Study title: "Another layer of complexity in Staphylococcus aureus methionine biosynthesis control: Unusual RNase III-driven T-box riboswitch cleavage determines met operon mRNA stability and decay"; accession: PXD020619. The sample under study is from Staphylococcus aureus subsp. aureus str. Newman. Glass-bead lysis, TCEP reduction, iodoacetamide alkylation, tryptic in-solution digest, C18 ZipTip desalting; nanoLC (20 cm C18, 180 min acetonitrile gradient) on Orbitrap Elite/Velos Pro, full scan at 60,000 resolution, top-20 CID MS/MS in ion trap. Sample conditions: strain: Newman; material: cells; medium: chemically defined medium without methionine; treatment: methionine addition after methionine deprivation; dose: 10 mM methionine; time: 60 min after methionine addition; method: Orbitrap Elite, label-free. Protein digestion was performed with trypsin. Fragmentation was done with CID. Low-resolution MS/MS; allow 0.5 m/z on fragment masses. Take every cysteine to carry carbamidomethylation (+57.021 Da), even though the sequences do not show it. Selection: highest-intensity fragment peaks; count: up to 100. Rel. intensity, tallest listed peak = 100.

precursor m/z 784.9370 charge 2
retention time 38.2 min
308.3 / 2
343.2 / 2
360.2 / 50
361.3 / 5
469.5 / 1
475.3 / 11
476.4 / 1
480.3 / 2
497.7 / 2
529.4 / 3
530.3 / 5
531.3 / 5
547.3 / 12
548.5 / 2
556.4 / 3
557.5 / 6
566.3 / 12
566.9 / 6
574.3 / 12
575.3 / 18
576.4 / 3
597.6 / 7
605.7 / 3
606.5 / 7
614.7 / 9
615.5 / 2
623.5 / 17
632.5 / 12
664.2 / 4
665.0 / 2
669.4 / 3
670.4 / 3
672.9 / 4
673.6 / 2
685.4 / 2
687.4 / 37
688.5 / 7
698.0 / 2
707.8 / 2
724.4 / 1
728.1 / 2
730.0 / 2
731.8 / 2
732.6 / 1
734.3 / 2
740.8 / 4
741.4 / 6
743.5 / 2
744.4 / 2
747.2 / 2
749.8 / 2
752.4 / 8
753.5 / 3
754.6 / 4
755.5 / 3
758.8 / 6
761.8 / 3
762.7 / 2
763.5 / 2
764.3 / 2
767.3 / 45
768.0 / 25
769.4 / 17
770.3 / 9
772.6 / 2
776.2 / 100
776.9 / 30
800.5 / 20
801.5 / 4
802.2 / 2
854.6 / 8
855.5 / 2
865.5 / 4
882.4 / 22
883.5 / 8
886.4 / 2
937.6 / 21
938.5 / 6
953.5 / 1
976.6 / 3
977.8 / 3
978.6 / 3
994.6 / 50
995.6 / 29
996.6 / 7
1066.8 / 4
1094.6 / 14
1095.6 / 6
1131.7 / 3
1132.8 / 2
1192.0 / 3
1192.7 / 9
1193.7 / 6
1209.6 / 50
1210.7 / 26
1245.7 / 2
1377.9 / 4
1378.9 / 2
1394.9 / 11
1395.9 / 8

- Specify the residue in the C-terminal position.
  R, arginine.

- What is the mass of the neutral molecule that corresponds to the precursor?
  1567.859 Da, the result of (m/z minus 1.00728) times 2.

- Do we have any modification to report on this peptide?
  Yes, it is modified: cyclisation to pyroglutamate on the N-terminus.

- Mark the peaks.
  360.2 is y_3 +GKR | 475.3 is y_4 +D | 574.3 is y_5 +V | 687.4 is y_6 +L | 800.5 is y_7 +I | 937.6 is y_8 +H | 994.6 is y_9 +G | 1131.7 is y_10 +H | 566.3 is y_10^2 | 623.5 is y_11^2 +N | 672.9 is y_12^2 +V | 575.3 is b_5 | 632.5 is b_6 +G | 769.4 is b_7 +H | 882.4 is b_8 +I | 1094.6 is b_10 +LV | 1209.6 is b_11 +D | 1394.9 is b_13 +GK | 556.4 is y_5-H2O | 669.4 is y_6-H2O | 976.6 is y_9-H2O | 752.4 is b_7-NH3 | 865.5 is b_8-NH3 | 1192.7 is b_11-NH3 | 547.3 is a_5 | 741.4 is a_7 | 776.2 is parent-H2O^2 | 361.3 is y_3 M+1 | 476.4 is y_4 M+1 | 576.4 is b_5 M+1 | 688.5 is y_6 M+1 | 753.5 is b_7-NH3 M+1 | 770.3 is b_7 M+1 | 801.5 is y_7 M+1 | 883.5 is b_8 M+1 | 938.5 is y_8 M+1 | 1095.6 is b_10 M+1 | 1132.8 is y_10 M+1 | 1193.7 is b_11-NH3 M+1 | 1210.7 is b_11 M+1 | 1395.9 is b_13 M+1

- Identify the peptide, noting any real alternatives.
  (pyro)-QLVNHGHILVDGKR (prob. 99%)

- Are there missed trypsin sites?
  Missed cleavages: 1; C-terminal to K13.

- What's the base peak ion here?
  m/z 776.2 is assigned as parent-H2O^2, that is, the whole peptide after loss of water.

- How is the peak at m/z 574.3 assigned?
  Ion y_5 is the peak at m/z 574.3: the last 5 residues (VDGKR), charge 1+.

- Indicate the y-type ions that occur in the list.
  y3, y4, y5, y6, y7, y8, y9, y10, y11 and y12.